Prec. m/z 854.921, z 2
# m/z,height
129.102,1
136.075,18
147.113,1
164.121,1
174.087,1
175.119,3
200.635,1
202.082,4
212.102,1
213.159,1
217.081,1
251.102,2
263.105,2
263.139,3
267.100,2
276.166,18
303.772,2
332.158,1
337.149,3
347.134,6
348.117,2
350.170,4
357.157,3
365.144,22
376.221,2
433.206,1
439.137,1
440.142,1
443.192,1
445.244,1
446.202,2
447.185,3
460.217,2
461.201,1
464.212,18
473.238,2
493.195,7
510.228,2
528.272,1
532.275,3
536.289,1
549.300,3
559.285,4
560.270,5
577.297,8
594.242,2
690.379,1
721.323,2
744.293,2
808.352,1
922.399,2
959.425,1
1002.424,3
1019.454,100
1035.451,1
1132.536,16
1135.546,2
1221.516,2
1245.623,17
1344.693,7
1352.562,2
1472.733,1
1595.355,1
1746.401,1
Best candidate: NSYVLIPNSGC(+57.02)LDTR, probability 99%
Chemical formula: C72H117N21O25S
Intensity explained: 85%
Bonds covered: 10 of 14
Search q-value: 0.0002
Order not shown by the fragments: N1-S2, G10-D13
Fragment ions: 136.08 = Y immonium | 174.09 = a(2) | 175.12 = y(1) | 202.08 = b(2) | 212.10 = internal PN | 213.16 = internal VL | 217.08 = internal DT | 251.10 = internal SY | 263.14 = internal YV | 276.17 = y(2) | 332.16 = internal SYV-H2O | 337.15 = a(3) | 347.13 = b(3)-H2O | 348.12 = b(3)-NH3 | 350.17 = internal SYV | 365.14 = b(3) | 376.22 = internal YVL | 446.20 = b(4)-H2O | 447.19 = b(4)-NH3 | 464.21 = b(4) | 510.23 = y(9)(2+) | 549.30 = a(5) | 559.29 = b(5)-H2O | 560.27 = b(5)-NH3 | 577.30 = b(5) | 690.38 = b(6) | 721.32 = y(6) | 808.35 = y(7) | 922.40 = y(8) | 1002.42 = y(9)-NH3 | 1019.45 = y(9) | 1132.54 = y(10) | 1245.62 = y(11) | 1344.69 = y(12)

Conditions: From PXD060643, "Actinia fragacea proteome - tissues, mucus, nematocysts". Species sampled: Actinia fragacea. The proteins had been digested by trypsin. Note that the instrument was Q Exactive HF.